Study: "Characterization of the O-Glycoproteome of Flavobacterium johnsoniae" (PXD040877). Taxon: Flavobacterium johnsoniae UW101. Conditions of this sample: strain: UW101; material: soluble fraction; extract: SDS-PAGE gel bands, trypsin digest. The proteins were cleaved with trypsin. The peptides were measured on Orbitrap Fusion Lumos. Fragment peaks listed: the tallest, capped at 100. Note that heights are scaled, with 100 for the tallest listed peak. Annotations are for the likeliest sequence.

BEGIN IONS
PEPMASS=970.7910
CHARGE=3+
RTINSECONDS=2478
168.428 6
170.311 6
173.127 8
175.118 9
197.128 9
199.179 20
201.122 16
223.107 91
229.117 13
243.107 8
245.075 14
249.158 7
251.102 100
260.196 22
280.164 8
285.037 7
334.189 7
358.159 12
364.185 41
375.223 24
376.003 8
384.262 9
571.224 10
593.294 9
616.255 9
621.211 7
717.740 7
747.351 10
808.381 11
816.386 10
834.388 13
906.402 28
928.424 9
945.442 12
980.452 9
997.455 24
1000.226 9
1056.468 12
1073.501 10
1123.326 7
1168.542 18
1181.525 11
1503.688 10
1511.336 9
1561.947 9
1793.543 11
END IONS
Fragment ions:
ion	m/z
y2	260.196
y3	375.223
y4	593.294
y6	808.381
y7	945.442
y8	1073.501
b2	251.102
b3	364.185
y8-NH3	1056.468
a2	223.107
internal ID-CO	201.122
internal ID	229.117
internal NAG	243.107
internal DE	245.075
internal IDE	358.159
internal HTNW(diox)	571.224
Suggested sequence: SYLIDEVSNAGLEDAFIQHTNW(diox)DIK (confidence 40%); else another sequence or form (confidence 60%)